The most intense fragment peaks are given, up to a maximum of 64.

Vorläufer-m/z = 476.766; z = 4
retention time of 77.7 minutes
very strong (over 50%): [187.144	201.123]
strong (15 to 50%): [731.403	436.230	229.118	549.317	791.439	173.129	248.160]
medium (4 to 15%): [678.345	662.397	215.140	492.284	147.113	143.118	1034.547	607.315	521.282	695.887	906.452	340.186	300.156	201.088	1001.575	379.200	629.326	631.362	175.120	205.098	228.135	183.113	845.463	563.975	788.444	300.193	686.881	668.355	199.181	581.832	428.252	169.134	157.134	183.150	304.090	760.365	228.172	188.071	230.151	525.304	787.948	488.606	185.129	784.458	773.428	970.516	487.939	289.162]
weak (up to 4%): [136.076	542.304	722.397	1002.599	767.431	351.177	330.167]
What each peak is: y1 (147.113) | y2 (248.160) | y3 (379.200) | y4 (492.284) | y5 (607.315) | y6 (678.345) | y7 (791.439) | y8 (906.452) | y9 (1034.547) | y10²⁺ (581.832) | y11²⁺ (631.362) | y12²⁺ (695.887) | y13²⁺ (731.403) | y13³⁺ (487.939) | y14²⁺ (787.948) | y15²⁺ (845.463) | y15³⁺ (563.975) | b2 (215.140) | b3 (330.167) | y2-H2O (230.151) | y7-H2O (773.428) | y12-H2O²⁺ (686.881) | y13-H2O²⁺ (722.397) | a2 (187.144) | internal LA-CO (157.134) | internal LA (185.129) | internal AE (201.088) | internal VK (228.172) | internal LD (229.118) | internal DLA (300.156) | y14²⁺ 13C (788.444)
Call: TLDLAEVKKDIADLMTK
Chance of being right: 99%
Elemental formula: C83H146N20O28S; Monoisotopic mass: 1903.0336 Da; Matched intensity: 54%
Another precursor seems to contribute: SLVQPLEIIFNR, 3+, precursor 476.95. Ions: y1 (175.120) | b2 (201.123) | y2 (289.162) | b3 (300.193) | b4 (428.252) | y3 (436.230) | b5 (525.304) | y4 (549.317) | y5 (662.397) | b7 (767.431) | y8 (1001.575)

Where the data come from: Biological source: Maribacter sp. MAR_2009_72. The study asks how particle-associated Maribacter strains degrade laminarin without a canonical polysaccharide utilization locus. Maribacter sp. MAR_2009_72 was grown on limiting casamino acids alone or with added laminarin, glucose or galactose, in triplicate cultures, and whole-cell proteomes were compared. enzyme=trypsin. Measured on Q Exactive HF (HCD).